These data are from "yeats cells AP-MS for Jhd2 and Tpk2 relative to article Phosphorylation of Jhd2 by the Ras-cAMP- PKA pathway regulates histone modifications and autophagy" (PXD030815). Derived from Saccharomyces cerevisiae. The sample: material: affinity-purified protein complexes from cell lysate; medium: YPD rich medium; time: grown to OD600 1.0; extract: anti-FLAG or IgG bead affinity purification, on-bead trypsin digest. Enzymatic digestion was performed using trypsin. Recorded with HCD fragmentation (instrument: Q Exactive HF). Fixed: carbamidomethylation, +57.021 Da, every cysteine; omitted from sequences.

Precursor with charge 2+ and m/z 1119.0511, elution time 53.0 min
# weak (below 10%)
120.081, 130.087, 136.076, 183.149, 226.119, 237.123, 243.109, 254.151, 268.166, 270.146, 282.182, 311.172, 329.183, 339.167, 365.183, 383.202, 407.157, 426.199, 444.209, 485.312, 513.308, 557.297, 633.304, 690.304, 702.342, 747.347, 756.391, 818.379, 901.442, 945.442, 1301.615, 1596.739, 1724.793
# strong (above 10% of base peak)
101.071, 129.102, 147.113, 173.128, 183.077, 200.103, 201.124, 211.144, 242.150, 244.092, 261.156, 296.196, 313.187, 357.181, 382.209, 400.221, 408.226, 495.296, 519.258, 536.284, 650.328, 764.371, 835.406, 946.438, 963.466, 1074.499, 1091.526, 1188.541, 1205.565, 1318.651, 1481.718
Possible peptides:
1) AQLSLQDYLNQQANNQFNK: 0.99
Modified residues: none | Chemical formula: C96H149N29O33 | Matched intensity: 84% | Backbone bonds with an ion: 17 of 18 | Cleavage: one end was not made by the enzyme | Order not fixed by the main ion series: A1-Q2
Peak labels: 101.07 is imm. Q; 120.08 is imm. F; 129.10 is y1-H2O; 130.09 is y1-NH3; 136.08 is imm. Y; 147.11 is y1; 173.13 is int. LS-CO; 183.08 is b2-NH3; 200.10 is b2; 201.12 is int. LS; 242.15 is int. QL; 243.11 is int. NQ; 244.09 is int. QD; 261.16 is y2; 311.17 is int. QLS-H2O; 313.19 is b3; 329.18 is int. QLS; 382.21 is b4-H2O; 400.22 is b4; 407.16 is int. QDY; 408.23 is y3; 444.21 is int. SLQD; 485.31 is a5; 495.30 is b5-H2O; 513.31 is b5; 519.26 is y4-NH3; 536.28 is y4; 633.30 is y5-NH3; 650.33 is y5; 747.35 is y6-NH3; 756.39 is b7; 764.37 is y6; 818.38 is y7-NH3; 835.41 is y7; 901.44 is b8-H2O; 946.44 is y8-NH3; 963.47 is y8; 1074.50 is y9-NH3; 1091.53 is y9; 1188.54 is y10-NH3; 1205.57 is y10; 1301.62 is y11-NH3; 1318.65 is y11; 1481.72 is y12; 1596.74 is y13; 1724.79 is y14